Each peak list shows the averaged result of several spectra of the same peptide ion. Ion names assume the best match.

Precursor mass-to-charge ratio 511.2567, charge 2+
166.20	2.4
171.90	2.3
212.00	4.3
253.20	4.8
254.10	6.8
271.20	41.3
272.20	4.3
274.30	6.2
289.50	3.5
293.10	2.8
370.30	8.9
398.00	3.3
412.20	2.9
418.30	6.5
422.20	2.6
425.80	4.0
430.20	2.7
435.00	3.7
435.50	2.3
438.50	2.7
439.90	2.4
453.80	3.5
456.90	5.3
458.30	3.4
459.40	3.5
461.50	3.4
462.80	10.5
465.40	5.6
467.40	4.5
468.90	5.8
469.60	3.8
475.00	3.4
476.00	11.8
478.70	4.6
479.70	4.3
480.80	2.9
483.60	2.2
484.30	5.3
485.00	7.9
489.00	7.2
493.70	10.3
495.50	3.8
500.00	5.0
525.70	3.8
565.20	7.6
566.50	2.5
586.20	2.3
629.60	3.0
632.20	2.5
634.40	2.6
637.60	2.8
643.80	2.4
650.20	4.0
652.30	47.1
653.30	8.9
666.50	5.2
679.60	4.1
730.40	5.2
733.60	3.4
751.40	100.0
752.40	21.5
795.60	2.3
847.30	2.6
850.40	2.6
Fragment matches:
* 253.20 = b3-H2O+
* 254.10 = b3-NH3+
* 271.20 = b3+
* 370.30 = b4+
* 418.30 = y3+
* 565.20 = y4+
* 634.40 = y5-H2O+
* 652.30 = y5+
* 653.30 = y5+ isotope
* 751.40 = y6+
* 752.40 = y6+ isotope
* 847.30 = b8+
* 850.40 = y7+
Ranked matches:
- NGVVSFENR [very strong, 99%]
Elemental formula: C43H68N14O15 | Theoretical neutral mass: 1020.4989 Da | Cleavages seen: 6 of 8 | Order not shown by the fragments: N1-G2, E7-N8

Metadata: Sample: Schizosaccharomyces pombe. Precursor fragmentation: CID. Fragments were measured at unit resolution, so match them within 0.5 m/z.